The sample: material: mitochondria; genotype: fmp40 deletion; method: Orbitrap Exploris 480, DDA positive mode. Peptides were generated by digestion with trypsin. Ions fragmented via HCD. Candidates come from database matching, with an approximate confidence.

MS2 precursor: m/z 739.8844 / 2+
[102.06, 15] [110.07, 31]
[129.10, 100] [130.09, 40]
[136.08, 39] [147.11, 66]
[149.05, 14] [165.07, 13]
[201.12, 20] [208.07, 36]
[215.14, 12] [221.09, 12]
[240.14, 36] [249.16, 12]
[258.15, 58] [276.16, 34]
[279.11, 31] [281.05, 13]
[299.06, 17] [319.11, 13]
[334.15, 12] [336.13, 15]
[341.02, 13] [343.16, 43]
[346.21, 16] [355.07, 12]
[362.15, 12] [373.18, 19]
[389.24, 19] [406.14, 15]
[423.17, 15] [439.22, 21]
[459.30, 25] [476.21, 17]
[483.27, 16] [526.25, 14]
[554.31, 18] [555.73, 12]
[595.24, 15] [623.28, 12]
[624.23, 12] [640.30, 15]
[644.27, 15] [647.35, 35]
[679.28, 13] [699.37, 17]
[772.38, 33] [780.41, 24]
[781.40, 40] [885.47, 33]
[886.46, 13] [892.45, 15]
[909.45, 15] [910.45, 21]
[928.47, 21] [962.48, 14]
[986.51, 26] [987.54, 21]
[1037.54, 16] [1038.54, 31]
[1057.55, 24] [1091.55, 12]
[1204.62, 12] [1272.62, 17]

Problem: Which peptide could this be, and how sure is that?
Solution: ADVGVKEPMYIEK
Confidence: firm, 99%

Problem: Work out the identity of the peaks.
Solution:
| m/z | ion |
|---|---|
| 129.10 | y1-H2O |
| 147.11 | y1 |
| 258.15 | a3 |
| 343.16 | b4 |
| 130.09 | y1-NH3 |
| 136.08 | Y immonium |
| 276.16 | y2 |
| 780.41 | y6 |
| 910.45 | b9-NH3 |
| 389.24 | y3 |
| 699.37 | b7 |
| 1037.54 | y8 |
| 102.06 | E immonium |
| 909.45 | y7 |

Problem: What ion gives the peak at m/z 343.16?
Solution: The peak at m/z 343.16 is b4: the first 4 residues (ADVG), charge 1+.

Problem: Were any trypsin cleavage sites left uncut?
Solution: The chain stayed uncut after K6, which makes 1.

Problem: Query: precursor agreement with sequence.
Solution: Calculated m/z 739.8816 implies an error of +3.8 ppm.